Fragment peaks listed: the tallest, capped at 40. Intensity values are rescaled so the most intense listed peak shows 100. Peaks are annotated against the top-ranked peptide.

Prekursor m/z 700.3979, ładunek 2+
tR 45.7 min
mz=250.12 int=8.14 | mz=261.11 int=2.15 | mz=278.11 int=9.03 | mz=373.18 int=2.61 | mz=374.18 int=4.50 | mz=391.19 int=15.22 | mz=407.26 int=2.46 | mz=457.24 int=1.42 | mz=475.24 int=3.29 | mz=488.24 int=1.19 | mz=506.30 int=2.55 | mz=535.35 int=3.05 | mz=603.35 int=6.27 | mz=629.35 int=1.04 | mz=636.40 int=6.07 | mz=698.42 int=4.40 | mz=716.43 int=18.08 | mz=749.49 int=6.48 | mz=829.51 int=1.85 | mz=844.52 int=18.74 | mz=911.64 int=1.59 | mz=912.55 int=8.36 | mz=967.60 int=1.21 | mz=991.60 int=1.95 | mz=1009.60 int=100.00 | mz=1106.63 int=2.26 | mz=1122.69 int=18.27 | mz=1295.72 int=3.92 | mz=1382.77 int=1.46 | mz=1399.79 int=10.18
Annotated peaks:
407.26 y3
535.35 y4
636.40 y5
749.49 y6
912.55 y7
1009.60 y8
1122.69 y9
278.11 b2
391.19 b3
488.24 b4
1106.63 b9
991.60 y8-18
373.18 b3-18
250.12 a2
1399.79 parent
506.30 YLTK internal
603.35 PYLTK internal
716.43 PYLTKL internal
Proposed peptides: {"NYIPYLTKLKF": "99%"}
PTMs: none
Elemental formula: C70H106N14O16
Error: -7.1 ppm
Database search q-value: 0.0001
Taxon: Homo sapiens
Order not shown by the fragments: N1-Y2, K10-F11

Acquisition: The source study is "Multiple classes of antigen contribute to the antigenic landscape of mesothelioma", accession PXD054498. Source organism: Homo sapiens. Recorded for this sample: material: pleural effusion cells; clinical group: epithelioid malignant pleural mesothelioma; extract: HLA class I peptides (W6/32 immunoprecipitation). The peptides were not produced by a protease digestion step. The experiment used Bruker Daltonics timsTOF series as its mass spectrometer.